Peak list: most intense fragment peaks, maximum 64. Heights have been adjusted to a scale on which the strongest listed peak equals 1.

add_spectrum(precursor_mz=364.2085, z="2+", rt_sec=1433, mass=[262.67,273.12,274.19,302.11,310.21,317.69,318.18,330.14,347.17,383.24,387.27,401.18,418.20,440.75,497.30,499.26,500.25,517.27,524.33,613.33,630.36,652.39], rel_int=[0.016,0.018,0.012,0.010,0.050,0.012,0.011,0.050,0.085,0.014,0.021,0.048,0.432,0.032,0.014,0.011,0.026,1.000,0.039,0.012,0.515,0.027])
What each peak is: y2-NH3 at 273.12, b3 at 310.21, y3-NH3 at 330.14, y3 at 347.17, y4-NH3 at 401.18, y4 at 418.20, y5-H2O at 499.26, y5-NH3 at 500.25, y5 at 517.27, y6-NH3 at 613.33, y6 at 630.36
Assignment: PLVAGDR
Confidence in the match: almost certain
Alternatives: -
Modifications: none
Molecular formula: C31H54N10O10
Mass error: +0.0 ppm
Bonds covered: 4 of 6
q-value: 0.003
Termini: one end was not made by the enzyme

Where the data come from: Source organism: Myxococcus xanthus. Experimental condition: material: cells; treatment: biotin 100 µM and cephalexin 35 µg/ml; time: 4 h; medium: 1% CTT liquid medium; extract: streptavidin enrichment of biotinylated proteins, on-bead tryptic digest. Digestion enzyme: trypsin. Spectra were acquired by HCD fragmentation; the instrument was Orbitrap Exploris 480.